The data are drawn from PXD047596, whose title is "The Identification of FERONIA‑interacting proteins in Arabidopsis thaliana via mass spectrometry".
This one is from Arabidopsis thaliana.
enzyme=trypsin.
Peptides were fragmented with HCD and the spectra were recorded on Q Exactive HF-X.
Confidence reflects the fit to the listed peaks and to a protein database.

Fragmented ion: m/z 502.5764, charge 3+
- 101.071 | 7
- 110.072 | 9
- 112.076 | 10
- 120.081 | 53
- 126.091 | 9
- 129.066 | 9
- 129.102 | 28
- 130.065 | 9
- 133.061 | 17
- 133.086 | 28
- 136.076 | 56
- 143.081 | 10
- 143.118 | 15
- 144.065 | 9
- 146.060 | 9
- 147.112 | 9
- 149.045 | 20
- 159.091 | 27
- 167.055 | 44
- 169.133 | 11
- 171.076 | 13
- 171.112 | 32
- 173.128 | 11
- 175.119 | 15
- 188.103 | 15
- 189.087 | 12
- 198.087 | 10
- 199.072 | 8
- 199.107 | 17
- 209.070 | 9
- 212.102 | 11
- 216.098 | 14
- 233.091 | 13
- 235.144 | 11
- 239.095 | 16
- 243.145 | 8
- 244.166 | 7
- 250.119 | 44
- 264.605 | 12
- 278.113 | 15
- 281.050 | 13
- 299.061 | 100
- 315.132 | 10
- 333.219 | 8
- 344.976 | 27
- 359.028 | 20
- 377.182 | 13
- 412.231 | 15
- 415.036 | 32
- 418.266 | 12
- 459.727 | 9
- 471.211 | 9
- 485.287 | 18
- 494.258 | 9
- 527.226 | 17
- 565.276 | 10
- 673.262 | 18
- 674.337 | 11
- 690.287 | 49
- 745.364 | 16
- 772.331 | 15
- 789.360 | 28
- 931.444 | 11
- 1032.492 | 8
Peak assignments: y1 (147.112) | y3 (412.231) | y6 (745.364) | y7 (931.444) | y8 (1032.492) | y9²⁺ (565.276) | b2 (278.113) | b3 (377.182) | y1-H2O (129.102) | a2 (250.119) | immonium Q (101.071) | immonium H (110.072) | immonium F (120.081) | immonium Y (136.076) | immonium W (159.091)
Interpretation: NYVPTWAFDHQK
Certainty: confident
Modifications: none | Calculated mass: 1504.7099 Da | Explained intensity: 28% | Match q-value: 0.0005 | Protein match: Xyloglucan endotransglucosylase/hydrolase protein 4 (XTH4, Q39099) | Residues: 38-49 | Measured neutral mass: 1504.707 Da